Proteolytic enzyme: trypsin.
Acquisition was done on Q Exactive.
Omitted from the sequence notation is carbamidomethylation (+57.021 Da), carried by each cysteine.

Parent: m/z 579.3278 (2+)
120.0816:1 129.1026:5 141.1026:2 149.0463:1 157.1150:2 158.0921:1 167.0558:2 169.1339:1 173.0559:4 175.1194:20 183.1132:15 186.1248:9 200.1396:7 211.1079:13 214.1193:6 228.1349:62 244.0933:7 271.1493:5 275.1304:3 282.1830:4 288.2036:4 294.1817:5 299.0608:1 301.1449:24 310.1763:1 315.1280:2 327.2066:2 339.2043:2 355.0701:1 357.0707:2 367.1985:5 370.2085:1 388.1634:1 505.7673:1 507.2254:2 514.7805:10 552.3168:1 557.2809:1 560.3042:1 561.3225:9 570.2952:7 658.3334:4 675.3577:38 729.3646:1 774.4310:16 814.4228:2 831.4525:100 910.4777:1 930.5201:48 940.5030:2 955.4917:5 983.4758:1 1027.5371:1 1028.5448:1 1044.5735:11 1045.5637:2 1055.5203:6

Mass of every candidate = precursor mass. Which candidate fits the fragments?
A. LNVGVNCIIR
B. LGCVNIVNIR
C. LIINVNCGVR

A: LNVGVNCIIR.

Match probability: 99%
Peaks accounted for: y1-17 at 158.0921, y1 at 175.1194, internal NV-28 at 186.1248, a2 at 200.1396, b2-17 at 211.1079, internal NV at 214.1193, b2 at 228.1349, y2 at 288.2036, b3-17 at 310.1763, b3 at 327.2066, b4-17 at 367.1985, internal NVGV at 370.2085, internal NCI at 388.1634, y4 at 561.3225, y5-17 at 658.3334, y5 at 675.3577, y6 at 774.4310, y7-17 at 814.4228, y7 at 831.4525, y8 at 930.5201, y9-17 at 1027.5371, y9-17 iso1 at 1028.5448, y9 at 1044.5735